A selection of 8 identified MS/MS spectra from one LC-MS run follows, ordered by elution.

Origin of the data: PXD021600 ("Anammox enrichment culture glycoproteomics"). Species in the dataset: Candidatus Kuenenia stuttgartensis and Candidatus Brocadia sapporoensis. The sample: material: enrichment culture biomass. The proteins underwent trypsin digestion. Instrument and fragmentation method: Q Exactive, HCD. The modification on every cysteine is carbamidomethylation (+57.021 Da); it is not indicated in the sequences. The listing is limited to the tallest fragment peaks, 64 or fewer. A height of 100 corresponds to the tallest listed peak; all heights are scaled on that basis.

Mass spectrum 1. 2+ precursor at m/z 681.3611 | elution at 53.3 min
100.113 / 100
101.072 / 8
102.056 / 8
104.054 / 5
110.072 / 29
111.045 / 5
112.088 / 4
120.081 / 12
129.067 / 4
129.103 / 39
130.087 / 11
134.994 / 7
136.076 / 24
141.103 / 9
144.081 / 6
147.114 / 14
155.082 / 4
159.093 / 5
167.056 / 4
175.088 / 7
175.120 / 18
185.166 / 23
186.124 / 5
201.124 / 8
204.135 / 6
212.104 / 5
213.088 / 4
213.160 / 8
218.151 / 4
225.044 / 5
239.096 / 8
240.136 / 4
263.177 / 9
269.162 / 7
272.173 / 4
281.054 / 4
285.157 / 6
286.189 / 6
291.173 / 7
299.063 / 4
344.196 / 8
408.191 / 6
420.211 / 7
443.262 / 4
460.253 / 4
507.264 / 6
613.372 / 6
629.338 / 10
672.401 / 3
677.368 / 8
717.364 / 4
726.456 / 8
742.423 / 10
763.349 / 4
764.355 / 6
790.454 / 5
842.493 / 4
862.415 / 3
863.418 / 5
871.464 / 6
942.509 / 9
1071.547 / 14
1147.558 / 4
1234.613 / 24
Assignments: [(147.114, "y(1) +K"), (204.135, "y(2) +G"), (408.191, "y(4) +GM[Oxidation]"), (507.264, "y(5) +V"), (677.368, "y(7) +GI"), (790.454, "y(8) +I"), (129.067, "b(2) +AG"), (129.103, "y(1)-18"), (130.087, "y(1)-17"), (186.124, "y(2)-18"), (344.196, "y(4)-64"), (443.262, "y(5)-64"), (613.372, "y(7)-64"), (726.456, "y(8)-64"), (212.104, "b(3)-18"), (101.072, "a(2)"), (102.056, "Imm-E"), (104.054, "Imm-M")]
Putative peptide: AGTENVIGIVGM[Oxidation]GK
Probability: 90%
Chemical formula: C57H100N16O20S; Precursor mass error: +4.1 ppm

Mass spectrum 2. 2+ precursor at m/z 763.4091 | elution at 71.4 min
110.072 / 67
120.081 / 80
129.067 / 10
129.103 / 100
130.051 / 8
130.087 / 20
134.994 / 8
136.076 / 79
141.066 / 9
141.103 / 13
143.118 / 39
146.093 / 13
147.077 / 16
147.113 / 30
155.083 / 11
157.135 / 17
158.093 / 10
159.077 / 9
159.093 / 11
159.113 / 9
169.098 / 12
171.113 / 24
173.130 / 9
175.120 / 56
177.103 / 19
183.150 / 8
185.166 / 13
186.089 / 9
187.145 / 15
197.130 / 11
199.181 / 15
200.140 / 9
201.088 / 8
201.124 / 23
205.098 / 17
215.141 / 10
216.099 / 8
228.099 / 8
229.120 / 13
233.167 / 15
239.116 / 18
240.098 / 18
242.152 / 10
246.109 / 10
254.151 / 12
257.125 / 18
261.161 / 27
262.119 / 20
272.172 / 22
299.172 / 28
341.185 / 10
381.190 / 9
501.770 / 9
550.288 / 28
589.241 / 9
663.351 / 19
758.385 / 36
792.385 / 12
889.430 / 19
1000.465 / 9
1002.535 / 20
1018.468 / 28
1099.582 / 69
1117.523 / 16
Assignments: [(175.120, "y(1) +R"), (663.351, "y(5)"), (792.385, "y(6) +E"), (1002.535, "y(8) +PL"), (501.770, "y(8)(2+)"), (1099.582, "y(9) +P"), (550.288, "y(9)(2+)"), (171.113, "b(2) +GI"), (299.172, "b(3) +Q"), (158.093, "y(1)-17"), (143.118, "a(2)"), (136.076, "Imm-Y")]
Putative peptide: GIQQPPLELPYDR
Probability: 99%
Chemical formula: C69H108N18O21; Precursor mass error: +6.6 ppm

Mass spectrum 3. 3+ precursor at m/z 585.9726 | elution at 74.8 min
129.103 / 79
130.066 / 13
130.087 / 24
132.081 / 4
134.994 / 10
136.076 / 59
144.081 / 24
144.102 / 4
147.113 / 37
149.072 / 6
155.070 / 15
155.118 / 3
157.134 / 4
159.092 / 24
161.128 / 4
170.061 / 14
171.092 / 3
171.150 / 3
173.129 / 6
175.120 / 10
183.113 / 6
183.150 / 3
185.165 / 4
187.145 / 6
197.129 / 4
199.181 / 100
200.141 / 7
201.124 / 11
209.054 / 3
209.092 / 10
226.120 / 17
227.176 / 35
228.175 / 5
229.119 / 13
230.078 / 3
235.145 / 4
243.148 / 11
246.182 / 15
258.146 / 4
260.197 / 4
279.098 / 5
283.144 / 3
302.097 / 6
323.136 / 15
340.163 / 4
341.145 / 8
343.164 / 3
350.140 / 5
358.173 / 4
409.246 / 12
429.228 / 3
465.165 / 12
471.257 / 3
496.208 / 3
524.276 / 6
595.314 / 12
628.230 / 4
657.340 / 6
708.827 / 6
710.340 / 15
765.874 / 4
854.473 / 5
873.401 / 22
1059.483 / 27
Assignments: [(147.113, "y(1) +K"), (246.182, "y(2) +V"), (409.246, "y(3) +Y"), (524.276, "y(4) +D"), (595.314, "y(5) +A"), (710.340, "y(6) +D"), (873.401, "y(7) +Y"), (1059.483, "y(8) +W"), (708.827, "y(11)(2+) +DNK"), (227.176, "b(2) +IL"), (129.103, "y(1)-18"), (130.087, "y(1)-17"), (199.181, "a(2)"), (201.124, "int(ID-28)"), (229.119, "int(ID)"), (230.078, "int(DN)"), (243.148, "int(NK)"), (279.098, "int(YD)"), (302.097, "int(DAD)"), (343.164, "int(IDN)"), (358.173, "int(DNK)"), (429.228, "int(NKW)"), (465.165, "int(YDAD)"), (471.257, "int(IDNK)"), (136.076, "Imm-Y"), (159.092, "Imm-W")]
Putative peptide: ILIDNKWYDADYVK
Probability: 99%
Chemical formula: C83H122N18O24; Precursor mass error: +4.6 ppm; Source protein: Nitrite oxidoreductase subunit A (narG, Q1PZD8); Residues: 365-378; Species: Kuenenia stuttgartiensis

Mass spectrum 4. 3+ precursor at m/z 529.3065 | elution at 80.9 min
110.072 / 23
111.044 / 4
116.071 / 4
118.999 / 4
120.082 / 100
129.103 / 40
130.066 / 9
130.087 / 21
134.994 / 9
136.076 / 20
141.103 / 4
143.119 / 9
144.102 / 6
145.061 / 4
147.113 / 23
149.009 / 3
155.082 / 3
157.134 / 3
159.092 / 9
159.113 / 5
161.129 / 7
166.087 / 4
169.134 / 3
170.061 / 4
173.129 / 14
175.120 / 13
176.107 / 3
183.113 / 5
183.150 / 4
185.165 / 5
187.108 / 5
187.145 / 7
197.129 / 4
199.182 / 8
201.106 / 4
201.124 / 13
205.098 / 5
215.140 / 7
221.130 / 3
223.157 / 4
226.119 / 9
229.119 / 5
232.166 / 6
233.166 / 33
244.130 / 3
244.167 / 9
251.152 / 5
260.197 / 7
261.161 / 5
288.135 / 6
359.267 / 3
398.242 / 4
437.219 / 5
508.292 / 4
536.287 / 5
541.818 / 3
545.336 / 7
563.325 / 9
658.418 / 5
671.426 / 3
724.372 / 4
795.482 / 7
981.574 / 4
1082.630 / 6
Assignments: [(147.113, "y(1) +K"), (260.197, "y(2) +L"), (359.267, "y(3) +V"), (545.336, "y(5) +AD"), (658.418, "y(6) +I"), (795.482, "y(7) +H"), (398.242, "y(7)(2+)"), (981.574, "y(9) +SV"), (1082.630, "y(10) +T"), (541.818, "y(10)(2+)"), (261.161, "b(2) +LF"), (129.103, "y(1)-18"), (130.087, "y(1)-17"), (233.166, "a(2)"), (145.061, "int(GS)"), (159.113, "int(SV-28)"), (173.129, "int(VT-28)"), (183.113, "int(VT-18)"), (187.108, "int(SV)"), (201.124, "int(VT)"), (205.098, "int(FG)"), (223.157, "int(HI-28)"), (226.119, "int(GSV-18)"), (244.130, "int(GSV)"), (251.152, "int(HI)"), (437.219, "int(HIAD)"), (110.072, "Imm-H"), (120.082, "Imm-F")]
Putative peptide: LFGSVTSVHIADVLK
Probability: 99%
Chemical formula: C73H120N18O21; Precursor mass error: +6.4 ppm; Source protein: Large ribosomal subunit protein bL9 (RplI, Q1Q7I4); Residues: 89-103; Species: Kuenenia stuttgartiensis

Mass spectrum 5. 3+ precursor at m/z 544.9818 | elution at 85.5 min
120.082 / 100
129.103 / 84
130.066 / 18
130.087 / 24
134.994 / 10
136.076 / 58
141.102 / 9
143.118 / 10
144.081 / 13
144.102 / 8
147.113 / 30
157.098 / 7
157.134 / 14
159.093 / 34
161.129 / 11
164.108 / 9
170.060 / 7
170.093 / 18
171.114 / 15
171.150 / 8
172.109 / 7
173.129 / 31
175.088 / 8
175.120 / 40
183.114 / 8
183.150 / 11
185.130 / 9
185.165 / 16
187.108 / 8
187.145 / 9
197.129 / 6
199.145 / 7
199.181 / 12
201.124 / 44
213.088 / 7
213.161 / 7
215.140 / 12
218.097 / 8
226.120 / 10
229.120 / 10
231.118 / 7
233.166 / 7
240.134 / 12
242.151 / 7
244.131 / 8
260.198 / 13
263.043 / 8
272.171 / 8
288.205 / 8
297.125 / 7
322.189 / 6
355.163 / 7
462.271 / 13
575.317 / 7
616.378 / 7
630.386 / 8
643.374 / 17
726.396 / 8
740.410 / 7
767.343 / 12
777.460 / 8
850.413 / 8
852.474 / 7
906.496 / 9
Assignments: [(147.113, "y(1) +K"), (260.198, "y(2) +L"), (630.386, "y(6)"), (777.460, "y(7) +F"), (906.496, "y(8) +E"), (171.114, "b(2) +LG"), (129.103, "y(1)-18"), (130.087, "y(1)-17"), (143.118, "a(2)"), (226.120, "int(GVS-18)"), (244.131, "int(GVS)"), (120.082, "Imm-F")]
Putative peptide: LGVSIEKEFGELALK
Probability: 90%
Chemical formula: C75H125N17O23; Precursor mass error: +6.2 ppm

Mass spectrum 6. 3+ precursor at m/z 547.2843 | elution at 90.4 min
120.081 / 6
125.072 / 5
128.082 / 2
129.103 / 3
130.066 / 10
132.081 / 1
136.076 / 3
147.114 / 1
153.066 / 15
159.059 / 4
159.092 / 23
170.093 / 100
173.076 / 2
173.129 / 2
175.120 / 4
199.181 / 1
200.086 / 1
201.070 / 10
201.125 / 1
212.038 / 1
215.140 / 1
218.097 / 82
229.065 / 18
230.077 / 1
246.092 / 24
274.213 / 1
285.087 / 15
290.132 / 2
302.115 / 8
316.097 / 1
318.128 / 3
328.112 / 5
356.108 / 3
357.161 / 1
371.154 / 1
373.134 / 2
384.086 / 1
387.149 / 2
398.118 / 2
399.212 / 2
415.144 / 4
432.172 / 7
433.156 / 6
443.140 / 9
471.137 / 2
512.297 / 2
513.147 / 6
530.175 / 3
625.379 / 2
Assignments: [(175.120, "y(1) +R"), (399.212, "y(3) +SH"), (512.297, "y(4) +L"), (625.379, "y(5) +I"), (229.065, "b(2)-18")]
Putative peptide: MDPMQLDAIILSHR
Probability: 90%
Chemical formula: C70H118N20O21S2; Precursor mass error: +5.4 ppm; Source protein: Putative ribonuclease Z (KsCSTR_48530, Q1PVN7); Residues: 60-73; Species: Kuenenia stuttgartiensis

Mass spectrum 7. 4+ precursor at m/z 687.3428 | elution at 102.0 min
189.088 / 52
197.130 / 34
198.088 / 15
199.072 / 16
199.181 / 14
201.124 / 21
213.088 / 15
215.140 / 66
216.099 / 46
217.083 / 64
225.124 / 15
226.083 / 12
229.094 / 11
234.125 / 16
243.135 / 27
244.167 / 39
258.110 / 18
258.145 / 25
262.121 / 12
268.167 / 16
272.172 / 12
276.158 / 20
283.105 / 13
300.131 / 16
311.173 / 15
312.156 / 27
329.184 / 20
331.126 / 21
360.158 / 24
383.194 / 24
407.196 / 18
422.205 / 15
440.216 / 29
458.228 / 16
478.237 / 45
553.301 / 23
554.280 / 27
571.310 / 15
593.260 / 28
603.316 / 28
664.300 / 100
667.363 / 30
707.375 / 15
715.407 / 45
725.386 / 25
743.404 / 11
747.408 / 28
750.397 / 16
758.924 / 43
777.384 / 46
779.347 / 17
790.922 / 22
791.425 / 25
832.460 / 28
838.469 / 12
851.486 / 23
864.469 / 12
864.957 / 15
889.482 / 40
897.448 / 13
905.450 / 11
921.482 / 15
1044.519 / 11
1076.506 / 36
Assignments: [(276.158, "y(2) +EK"), (407.196, "y(3) +M"), (478.237, "y(4) +A"), (593.260, "y(5) +D"), (664.300, "y(6) +A"), (777.384, "y(7) +I"), (905.450, "y(8) +Q"), (1076.506, "y(10) +GN"), (243.135, "b(2) +EI"), (458.228, "b(4) +SQ"), (571.310, "b(5) +I"), (743.404, "b(7) +AT"), (258.145, "y(2)-18"), (225.124, "b(2)-18"), (312.156, "b(3)-18"), (440.216, "b(4)-18"), (553.301, "b(5)-18"), (554.280, "b(5)-17"), (725.386, "b(7)-18"), (838.469, "b(8)-18"), (215.140, "a(2)"), (715.407, "a(7)"), (258.110, "int(ADA)"), (300.131, "int(ANN)"), (311.173, "int(ISQ-18)"), (329.184, "int(ISQ)")]
Putative peptide: EISQIATIAANNDSEIGNQIADAMEK
Probability: 90%
Chemical formula: C113H188N32O45S; Precursor mass error: +10.7 ppm; Source protein: Chaperonin GroEL (groEL, Q1PZK4); Residues: 143-168; Species: Kuenenia stuttgartiensis

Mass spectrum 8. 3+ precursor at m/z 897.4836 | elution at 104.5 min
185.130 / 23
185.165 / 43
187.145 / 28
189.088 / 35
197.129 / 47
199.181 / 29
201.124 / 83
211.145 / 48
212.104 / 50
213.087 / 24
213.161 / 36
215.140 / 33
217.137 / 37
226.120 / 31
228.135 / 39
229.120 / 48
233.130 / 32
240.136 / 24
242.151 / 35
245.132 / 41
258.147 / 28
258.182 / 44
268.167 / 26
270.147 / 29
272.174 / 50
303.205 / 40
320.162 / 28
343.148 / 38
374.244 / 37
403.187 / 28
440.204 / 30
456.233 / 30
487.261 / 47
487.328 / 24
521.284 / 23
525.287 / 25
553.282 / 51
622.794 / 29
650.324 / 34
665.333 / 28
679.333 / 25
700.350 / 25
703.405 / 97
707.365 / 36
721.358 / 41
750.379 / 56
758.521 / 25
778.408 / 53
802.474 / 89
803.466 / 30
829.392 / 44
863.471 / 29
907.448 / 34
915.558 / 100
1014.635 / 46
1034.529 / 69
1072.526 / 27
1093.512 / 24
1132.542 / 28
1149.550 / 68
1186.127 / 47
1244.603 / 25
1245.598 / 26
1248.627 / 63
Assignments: [(303.205, "y(3) +GVK"), (374.244, "y(4) +A"), (487.328, "y(5) +L"), (703.405, "y(7) +SE"), (802.474, "y(8) +V"), (915.558, "y(9) +L"), (1014.635, "y(10) +V"), (320.162, "b(3) +GVY")]
Putative peptide: GVYPPMNIFEKDGDLVLVSELAGVK
Probability: 90%
Chemical formula: C123H196N28O37S; Precursor mass error: +9.4 ppm